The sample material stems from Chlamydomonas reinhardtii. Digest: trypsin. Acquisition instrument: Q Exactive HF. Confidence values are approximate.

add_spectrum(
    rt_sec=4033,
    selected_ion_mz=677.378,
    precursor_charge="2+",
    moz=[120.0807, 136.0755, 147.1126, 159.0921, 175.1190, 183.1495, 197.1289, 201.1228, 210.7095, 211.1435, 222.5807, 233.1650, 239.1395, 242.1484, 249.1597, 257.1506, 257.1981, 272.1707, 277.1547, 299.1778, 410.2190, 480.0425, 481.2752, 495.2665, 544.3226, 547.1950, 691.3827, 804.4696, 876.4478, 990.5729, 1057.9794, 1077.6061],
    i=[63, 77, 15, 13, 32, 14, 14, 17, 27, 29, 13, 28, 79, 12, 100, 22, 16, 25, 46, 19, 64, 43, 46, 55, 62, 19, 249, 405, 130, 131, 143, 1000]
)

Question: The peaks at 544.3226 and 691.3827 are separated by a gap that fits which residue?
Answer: The residue mass of phenylalanine (F) is 147.0684, which matches the gap of 147.0601.

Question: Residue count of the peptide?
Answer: It contains 11 residues.

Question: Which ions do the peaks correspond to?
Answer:
- 175.1190: y1 +R
- 544.3226: y4 +QQL
- 691.3827: y5 +F
- 804.4696: y6 +L
- 990.5729: y8 +SV
- 1077.6061: y9 +S
- 277.1547: b2 +YL
- 249.1597: a2
- 201.1228: int(LS)
- 242.1484: int(QL)
- 120.0807: Imm-F
- 136.0755: Imm-Y

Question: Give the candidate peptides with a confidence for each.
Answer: {"YLSSVLFQQLR": "secure"}

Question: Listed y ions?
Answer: y1, y4, y5, y6, y8 and y9.